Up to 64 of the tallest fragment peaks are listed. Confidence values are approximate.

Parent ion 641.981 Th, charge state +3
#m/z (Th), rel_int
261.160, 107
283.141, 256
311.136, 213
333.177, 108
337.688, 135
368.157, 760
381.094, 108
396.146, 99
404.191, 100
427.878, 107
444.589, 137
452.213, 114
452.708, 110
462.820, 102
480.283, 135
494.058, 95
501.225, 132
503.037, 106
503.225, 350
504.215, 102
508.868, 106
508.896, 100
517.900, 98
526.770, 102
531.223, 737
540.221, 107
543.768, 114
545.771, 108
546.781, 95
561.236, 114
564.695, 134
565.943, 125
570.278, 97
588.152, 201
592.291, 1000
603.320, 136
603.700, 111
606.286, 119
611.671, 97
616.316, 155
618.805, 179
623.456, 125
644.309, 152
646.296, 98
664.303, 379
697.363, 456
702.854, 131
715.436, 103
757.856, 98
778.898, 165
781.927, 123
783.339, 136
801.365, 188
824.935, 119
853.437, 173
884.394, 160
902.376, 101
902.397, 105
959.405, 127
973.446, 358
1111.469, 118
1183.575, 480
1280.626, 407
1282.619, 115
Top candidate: GYFYIPPLATHTIC[Carbamidomethyl]DR (prob. 0.99)
PTMs: carbamidomethylation on C14 | Elemental formula: C89H130N22O24S | Calculated mass: 1922.9349 Da | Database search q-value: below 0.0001 | Measured neutral mass: 1922.921 Da
Labelled peaks: [(592.291, "y10 2+"), (368.157, "b3"), (531.223, "b4"), (1183.575, "y10"), (697.363, "y12 2+"), (1280.626, "y11"), (664.303, "y5"), (973.446, "y8"), (503.225, "a4"), (283.141, "internal YF-CO"), (311.136, "internal YF"), (801.365, "y6"), (778.898, "y13 2+"), (884.394, "y7-H2O"), (644.309, "b5"), (783.339, "y6-H2O"), (543.768, "y9 2+"), (902.397, "y7"), (646.296, "y5-H2O")]

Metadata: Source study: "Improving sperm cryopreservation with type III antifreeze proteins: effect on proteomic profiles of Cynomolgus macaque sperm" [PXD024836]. Experimental condition: organism: Macaca fascicularis; material: sperm. Protein digestion was performed with trypsin. The data come from timsTOF Pro.